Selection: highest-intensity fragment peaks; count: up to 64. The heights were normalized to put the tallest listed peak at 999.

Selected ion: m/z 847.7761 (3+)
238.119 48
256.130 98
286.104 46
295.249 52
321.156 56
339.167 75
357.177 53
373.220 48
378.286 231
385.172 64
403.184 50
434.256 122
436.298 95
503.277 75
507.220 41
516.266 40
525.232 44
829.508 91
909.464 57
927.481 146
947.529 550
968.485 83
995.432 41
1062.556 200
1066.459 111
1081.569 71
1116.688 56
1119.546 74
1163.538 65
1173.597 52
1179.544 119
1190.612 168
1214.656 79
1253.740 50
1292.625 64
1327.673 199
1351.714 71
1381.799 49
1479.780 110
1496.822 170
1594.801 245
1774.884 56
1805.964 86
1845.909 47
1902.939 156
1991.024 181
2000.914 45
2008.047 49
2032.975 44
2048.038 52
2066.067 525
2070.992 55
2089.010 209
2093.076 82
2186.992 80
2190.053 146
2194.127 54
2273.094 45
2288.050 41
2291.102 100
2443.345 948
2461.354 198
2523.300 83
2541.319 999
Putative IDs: {"R[Label:13C(6)]K[Label:2H(4)]T[Phospho]PEASAIGLHQDPELGDAALR[Label:13C(6)]": "80%", "R[Label:13C(6)]K[Label:2H(4)]TPEAS[Phospho]AIGLHQDPELGDAALR[Label:13C(6)]": "10%"}
Too few site-determining ions to place the modification firmly.
Observed mass: 2540.306 Da
Ion assignments under the best match:
238.119 48 ?
256.130 98 ?
286.104 46 ?
295.249 52 b2
321.156 56 ?
339.167 75 ?
357.177 53 int LGDA
373.220 48 ?
378.286 231 b3-H3PO4
385.172 64 int PEAS
403.184 50 ?
434.256 122 ?
436.298 95 y4
503.277 75 ?
507.220 41 ?
516.266 40 ?
525.232 44 ?
829.508 91 ?
909.464 57 ?
927.481 146 ?
947.529 550 y9
968.485 83 ?
995.432 41 ?
1062.556 200 y10
1066.459 111 ?
1081.569 71 ?
1116.688 56 b11-H3PO4
1119.546 74 ?
1163.538 65 ?
1173.597 52 y11-NH3
1179.544 119 ?
1190.612 168 y11
1214.656 79 b11
1253.740 50 b12-H3PO4
1292.625 64 ?
1327.673 199 y12
1351.714 71 b12
1381.799 49 b13-H3PO4
1479.780 110 b13
1496.822 170 b14-H3PO4
1594.801 245 b14
1774.884 56 ?
1805.964 86 ?
1845.909 47 ?
1902.939 156 ?
1991.024 181 ?
2000.914 45 ?
2008.047 49 b19-H3PO4
2032.975 44 ?
2048.038 52 y20-H2O
2066.067 525 y20
2070.992 55 ?
2089.010 209 b19-NH3
2093.076 82 ?
2186.992 80 ?
2190.053 146 ?
2194.127 54 ?
2273.094 45 ?
2288.050 41 ?
2291.102 100 ?
2443.345 948 ?
2461.354 198 ?
2523.300 83 ?
2541.319 999 precursor

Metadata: The sample analysed here came from Homo sapiens. The proteins underwent trypsin digestion. The mass spectrometer used for acquisition was Q Exactive HF-X. Charge deconvolution was applied to those fragments whose charge was readable.